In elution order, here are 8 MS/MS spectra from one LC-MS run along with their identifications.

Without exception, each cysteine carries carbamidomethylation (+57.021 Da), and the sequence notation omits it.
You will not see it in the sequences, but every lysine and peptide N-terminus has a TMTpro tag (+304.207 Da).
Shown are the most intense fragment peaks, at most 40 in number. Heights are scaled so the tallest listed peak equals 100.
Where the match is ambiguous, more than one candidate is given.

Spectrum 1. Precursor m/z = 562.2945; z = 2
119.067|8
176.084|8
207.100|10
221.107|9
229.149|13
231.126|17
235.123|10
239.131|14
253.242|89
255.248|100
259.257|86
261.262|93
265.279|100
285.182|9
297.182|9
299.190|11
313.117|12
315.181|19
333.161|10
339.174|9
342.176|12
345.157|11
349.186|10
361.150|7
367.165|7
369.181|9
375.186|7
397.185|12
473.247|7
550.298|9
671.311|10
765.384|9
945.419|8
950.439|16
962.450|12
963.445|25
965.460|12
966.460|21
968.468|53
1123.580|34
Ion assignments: 473.247 is y4 | 550.298 is b2 +MN | 765.384 is b4 +TN | 342.176 is y3-NH3 | 671.311 is y6-NH3 | 1123.580 is prec
Matches:
1) MNTNPSR - 0.90

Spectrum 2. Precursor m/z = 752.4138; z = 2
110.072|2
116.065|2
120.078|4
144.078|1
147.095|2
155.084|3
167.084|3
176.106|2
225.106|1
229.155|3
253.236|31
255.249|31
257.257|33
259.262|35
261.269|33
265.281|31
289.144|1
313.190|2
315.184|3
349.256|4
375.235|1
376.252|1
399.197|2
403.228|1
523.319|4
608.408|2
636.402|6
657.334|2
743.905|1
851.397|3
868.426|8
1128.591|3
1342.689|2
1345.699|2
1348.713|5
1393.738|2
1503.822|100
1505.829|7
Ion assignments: 657.334 is y7 | 868.426 is y9 +PN | 1128.591 is y11 +FI | 376.252 is b1 +A | 523.319 is b2 +F | 636.402 is b3 +I | 399.197 is y4-NH3 | 851.397 is y9-NH3 | 608.408 is a3 | 743.905 is prec-NH3++ | 1503.822 is prec | 120.078 is imm F
Matches:
1) AFIPNGPSPGSR - 0.90

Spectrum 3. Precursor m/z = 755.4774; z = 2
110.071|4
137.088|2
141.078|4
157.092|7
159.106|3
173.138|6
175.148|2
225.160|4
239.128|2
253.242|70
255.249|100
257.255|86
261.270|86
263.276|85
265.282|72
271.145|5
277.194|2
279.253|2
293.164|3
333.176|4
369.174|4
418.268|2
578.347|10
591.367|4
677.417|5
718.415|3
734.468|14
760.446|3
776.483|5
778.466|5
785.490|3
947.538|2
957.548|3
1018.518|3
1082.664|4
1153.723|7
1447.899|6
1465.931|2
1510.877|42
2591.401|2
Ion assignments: 734.468 is y4 | 677.417 is b4 | 776.483 is b5 +V
Matches:
1) SATLVPSVK - 0.90

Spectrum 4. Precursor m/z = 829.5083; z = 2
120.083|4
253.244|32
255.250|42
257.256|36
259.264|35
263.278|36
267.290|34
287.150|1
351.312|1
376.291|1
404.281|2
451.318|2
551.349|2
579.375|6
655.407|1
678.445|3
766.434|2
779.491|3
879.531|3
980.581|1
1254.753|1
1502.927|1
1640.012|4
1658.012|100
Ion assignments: 451.318 is y1 +K | 579.375 is y2 +Q | 678.445 is y3 +V | 779.491 is y4 +T | 404.281 is b1 +V | 551.349 is b2 +F | 766.434 is b4 +SQ | 879.531 is b5 +I | 376.291 is a1 | 1658.012 is prec
Matches:
1) VFSQITVQK - 0.90

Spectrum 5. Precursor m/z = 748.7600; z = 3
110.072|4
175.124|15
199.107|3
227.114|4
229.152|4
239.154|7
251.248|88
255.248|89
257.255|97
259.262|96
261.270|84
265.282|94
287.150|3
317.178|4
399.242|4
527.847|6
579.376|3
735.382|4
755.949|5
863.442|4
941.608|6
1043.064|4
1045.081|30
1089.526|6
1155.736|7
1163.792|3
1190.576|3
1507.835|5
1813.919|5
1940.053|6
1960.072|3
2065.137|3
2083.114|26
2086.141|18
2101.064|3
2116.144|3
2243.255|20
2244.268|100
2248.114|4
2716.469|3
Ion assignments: 735.382 is y6 | 863.442 is y7 +Q | 1089.526 is y9 +PE | 1190.576 is y10 +T | 941.608 is b3 +KFG | 527.847 is b4++ +L | 1155.736 is b5 +T | 1940.053 is b12-NH3 | 2244.268 is prec
Matches:
1) KFGLTPEQFGENLR - 0.90
Protein: Transcription elongation factor SPT6 (Supt6h, G3IGH6)

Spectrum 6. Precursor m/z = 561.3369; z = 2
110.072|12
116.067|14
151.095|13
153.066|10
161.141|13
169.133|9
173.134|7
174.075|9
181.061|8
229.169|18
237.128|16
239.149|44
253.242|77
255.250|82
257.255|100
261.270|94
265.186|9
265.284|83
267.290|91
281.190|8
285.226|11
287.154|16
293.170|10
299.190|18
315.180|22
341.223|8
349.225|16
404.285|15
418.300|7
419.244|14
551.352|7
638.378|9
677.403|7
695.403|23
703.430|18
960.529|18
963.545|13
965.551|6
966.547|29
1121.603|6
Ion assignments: 419.244 is y3 +LMR | 418.300 is b1 +I | 703.430 is b4 +LGD
Matches:
1) ILGDLMR - 0.85

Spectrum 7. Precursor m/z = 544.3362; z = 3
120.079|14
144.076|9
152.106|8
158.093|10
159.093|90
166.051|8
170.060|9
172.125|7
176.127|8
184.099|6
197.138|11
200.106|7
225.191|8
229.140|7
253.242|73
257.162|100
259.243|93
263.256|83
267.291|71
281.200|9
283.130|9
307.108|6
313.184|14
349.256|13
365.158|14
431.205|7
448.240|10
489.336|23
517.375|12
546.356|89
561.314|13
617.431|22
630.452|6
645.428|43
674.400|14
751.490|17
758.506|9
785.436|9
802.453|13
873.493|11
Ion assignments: 561.314 is y4 | 674.400 is y5 +L | 802.453 is y6 +Q | 873.493 is y7 +A | 489.336 is b2 +AL | 546.356 is b3 +G | 645.428 is b4 +V | 758.506 is b5 +L | 158.093 is y1-NH3 | 431.205 is y3-NH3 | 785.436 is y6-NH3 | 617.431 is a4 | 313.184 is LAQ internal | 159.093 is imm W
Matches:
1) ALGVLAQLIWSR - 0.99

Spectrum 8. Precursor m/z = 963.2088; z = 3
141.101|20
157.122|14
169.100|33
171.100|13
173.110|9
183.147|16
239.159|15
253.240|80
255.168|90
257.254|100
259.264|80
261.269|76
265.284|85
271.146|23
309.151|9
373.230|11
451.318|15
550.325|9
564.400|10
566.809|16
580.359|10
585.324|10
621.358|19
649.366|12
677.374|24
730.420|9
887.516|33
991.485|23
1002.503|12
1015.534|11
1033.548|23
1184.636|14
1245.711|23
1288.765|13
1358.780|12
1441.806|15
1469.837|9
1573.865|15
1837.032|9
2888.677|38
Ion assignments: 451.318 is y1 +K | 1002.503 is y6 | 621.358 is b4 | 1033.548 is b8 | 1245.711 is b10 +VL | 1358.780 is b11 +I | 1837.032 is y14-H2O | 1015.534 is b8-H2O | 1441.806 is b12-H2O
Matches:
1) ASASPSLDVLITLLSLGCNGYK - 0.90

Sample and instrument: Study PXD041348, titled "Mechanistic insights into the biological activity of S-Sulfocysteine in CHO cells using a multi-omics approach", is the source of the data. The sample originates from Cricetulus griseus. Sample conditions: run type: fraction series; strain: CHO-K1 GS; material: cells; extract: tryptic peptides, high pH reversed-phase fraction; fraction: fraction 4. Proteins were proteolysed with trypsin. MS/MS acquired on timsTOF Pro.